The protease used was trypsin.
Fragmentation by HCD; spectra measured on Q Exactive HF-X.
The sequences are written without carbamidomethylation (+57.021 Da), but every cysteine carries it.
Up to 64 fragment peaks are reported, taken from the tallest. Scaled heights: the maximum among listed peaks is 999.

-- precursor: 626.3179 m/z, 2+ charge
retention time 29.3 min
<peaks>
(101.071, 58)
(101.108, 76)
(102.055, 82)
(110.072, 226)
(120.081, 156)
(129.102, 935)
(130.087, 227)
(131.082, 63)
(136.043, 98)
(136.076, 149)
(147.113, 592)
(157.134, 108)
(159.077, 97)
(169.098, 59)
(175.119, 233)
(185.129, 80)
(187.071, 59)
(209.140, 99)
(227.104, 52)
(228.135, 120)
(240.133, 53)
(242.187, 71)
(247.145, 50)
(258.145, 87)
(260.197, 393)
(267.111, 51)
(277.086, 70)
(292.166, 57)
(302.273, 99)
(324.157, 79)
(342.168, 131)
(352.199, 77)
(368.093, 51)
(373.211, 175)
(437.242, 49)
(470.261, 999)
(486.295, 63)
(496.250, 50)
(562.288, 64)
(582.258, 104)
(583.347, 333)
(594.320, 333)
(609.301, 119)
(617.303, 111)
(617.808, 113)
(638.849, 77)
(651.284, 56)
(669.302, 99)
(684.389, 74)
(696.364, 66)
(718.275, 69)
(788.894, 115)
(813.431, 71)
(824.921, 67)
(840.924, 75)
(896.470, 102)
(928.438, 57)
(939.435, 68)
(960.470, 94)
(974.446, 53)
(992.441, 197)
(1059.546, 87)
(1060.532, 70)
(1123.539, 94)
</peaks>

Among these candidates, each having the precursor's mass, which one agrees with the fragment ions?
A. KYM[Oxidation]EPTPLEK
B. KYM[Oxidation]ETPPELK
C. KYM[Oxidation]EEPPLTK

The answer is B.

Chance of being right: 0.99
Ions assigned: y1-H2O = 129.10, y1 = 147.11, y2 = 260.20, y5 = 583.35, prec-CH4SO++ = 594.32, y1-NH3 = 130.09, b8 = 992.44, Imm-Y = 136.08, prec-NH3++ = 617.81, y8-CH4SO = 896.47, b5 = 669.30, y8 = 960.47, y9 = 1123.54, Imm-E = 102.06, internal PPE = 324.16, a1 = 101.11, y6 = 684.39, y2-H2O = 242.19, y7 = 813.43, y4 = 486.30, b8-CH4SO = 928.44, b2 = 292.17, b5-H2O = 651.28, internal PPEL = 437.24